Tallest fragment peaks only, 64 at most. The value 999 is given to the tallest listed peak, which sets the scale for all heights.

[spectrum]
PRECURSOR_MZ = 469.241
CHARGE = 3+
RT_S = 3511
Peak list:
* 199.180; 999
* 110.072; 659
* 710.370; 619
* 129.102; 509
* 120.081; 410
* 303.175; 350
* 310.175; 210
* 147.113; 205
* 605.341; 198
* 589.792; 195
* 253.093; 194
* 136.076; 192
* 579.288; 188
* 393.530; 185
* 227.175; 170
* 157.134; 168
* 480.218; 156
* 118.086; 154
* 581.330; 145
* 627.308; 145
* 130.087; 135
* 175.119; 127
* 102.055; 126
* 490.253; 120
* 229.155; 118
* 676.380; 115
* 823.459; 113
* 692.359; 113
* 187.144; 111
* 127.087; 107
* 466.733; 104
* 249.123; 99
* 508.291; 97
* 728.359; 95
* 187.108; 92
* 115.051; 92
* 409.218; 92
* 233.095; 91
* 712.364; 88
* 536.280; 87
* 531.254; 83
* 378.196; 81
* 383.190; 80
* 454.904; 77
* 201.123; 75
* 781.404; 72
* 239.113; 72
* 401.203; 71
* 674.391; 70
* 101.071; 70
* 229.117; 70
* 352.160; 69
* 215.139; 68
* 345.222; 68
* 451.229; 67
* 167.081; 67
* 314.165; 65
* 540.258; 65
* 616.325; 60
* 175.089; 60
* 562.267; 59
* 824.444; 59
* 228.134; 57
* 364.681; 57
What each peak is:
118.09 → y1 +V
490.25 → y4 +KDE
627.31 → y5 +H
728.36 → y6 +T
364.68 → y6²⁺
589.79 → y10²⁺
393.53 → y10³⁺
115.05 → b1 +[Carbamyl]-A
228.13 → b2 +I
480.22 → b4 +HD
579.29 → b5 +V
229.12 → y2-H2O
352.16 → internal-HDV
451.23 → internal-HDVV
102.06 → immonium E
110.07 → immonium H
Proposed sequence: [Carbamyl]-AIHDVVTHKDEV 0.80; something unlisted 0.20

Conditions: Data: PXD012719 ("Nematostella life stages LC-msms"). The analysed material came from Nematostella vectensis. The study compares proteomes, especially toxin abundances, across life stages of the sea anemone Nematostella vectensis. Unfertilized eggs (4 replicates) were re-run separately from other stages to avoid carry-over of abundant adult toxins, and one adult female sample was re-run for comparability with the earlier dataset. Protease: trypsin. Spectra were recorded on Q Exactive using HCD fragmentation.